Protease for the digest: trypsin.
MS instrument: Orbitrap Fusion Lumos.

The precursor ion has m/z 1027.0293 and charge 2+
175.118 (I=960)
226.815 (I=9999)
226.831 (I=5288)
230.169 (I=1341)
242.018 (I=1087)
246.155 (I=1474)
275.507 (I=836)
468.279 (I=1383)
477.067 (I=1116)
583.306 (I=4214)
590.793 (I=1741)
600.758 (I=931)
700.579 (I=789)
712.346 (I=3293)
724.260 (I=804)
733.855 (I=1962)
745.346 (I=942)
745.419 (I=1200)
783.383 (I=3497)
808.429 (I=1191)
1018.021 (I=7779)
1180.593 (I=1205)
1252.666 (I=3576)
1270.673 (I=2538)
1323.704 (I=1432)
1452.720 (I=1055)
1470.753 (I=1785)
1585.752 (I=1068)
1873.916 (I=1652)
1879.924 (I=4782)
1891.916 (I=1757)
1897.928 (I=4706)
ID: not identified